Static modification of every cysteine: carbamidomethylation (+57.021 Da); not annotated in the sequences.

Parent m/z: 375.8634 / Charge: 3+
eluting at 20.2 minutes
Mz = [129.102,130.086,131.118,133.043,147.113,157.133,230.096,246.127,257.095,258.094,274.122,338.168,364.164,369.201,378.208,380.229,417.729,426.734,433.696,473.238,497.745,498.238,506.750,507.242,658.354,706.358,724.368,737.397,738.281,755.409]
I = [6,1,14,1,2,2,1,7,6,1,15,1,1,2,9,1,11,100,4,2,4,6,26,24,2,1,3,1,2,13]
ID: LCPPGKYYK
Match probability: 0.99
Mods: only the fixed ones
Calculated monoisotopic mass: 1124.5689 Da
Precursor error: -0.4 ppm
Share of listed intensity explained: 80%
Cleavages seen: 6 of 8
Observed mass: 1124.568 Da
Peak assignments: y7++ (426.734), y8++ (506.750), b5-H2O (507.242), b2 (274.122), y6 (755.409), y6++ (378.208), a2 (246.127), y8-NH3++ (498.238), y1-H2O (129.102), y1 (147.113), y3 (473.238), y5 (658.354), int(PPGKYY) (706.358), imm(C(cam)) (133.043), y8+++ (338.168), y1-NH3 (130.086), int(PPGK) (380.229)

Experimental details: Experimental condition: run type: standard. Fragmented using HCD. Source: synthetic peptides.